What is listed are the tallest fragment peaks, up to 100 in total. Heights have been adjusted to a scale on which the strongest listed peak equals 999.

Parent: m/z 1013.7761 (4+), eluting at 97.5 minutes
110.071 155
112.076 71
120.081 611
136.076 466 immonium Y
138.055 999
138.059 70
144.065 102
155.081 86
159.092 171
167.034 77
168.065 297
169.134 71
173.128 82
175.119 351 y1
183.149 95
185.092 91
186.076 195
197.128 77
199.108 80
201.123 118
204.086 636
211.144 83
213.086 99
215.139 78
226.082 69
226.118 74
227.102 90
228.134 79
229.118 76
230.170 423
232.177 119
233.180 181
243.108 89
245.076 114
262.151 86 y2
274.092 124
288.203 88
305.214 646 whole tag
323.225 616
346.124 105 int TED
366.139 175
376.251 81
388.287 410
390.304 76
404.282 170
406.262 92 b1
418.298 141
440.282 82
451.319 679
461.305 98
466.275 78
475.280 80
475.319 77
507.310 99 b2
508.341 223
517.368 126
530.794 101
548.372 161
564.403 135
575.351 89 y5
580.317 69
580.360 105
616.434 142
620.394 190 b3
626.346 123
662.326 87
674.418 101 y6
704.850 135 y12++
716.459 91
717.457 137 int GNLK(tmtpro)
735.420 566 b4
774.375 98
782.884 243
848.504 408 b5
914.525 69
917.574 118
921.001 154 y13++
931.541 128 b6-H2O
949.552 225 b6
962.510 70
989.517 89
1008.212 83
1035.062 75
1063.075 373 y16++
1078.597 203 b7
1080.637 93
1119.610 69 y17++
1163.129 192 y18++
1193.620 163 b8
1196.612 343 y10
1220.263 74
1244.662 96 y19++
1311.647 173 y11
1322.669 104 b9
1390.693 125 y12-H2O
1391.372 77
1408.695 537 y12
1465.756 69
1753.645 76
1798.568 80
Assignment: (tmtpro)-TTIDLTEDENQYSIGNLK(tmtpro)PDTEYEVSLISR
Match probability: 99%
Molecular formula: C164[13C]14H285N39[15N]4O63; Bonds covered: 21 of 29; Precursor neutral mass: 4051.075 Da; Stretches of unproven order: N10-Q11, G15-L17, T21-E24, S26-I28

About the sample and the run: The sample was taken from Homo sapiens. The protease used was trypsin. These are HCD spectra acquired on Orbitrap Exploris 480.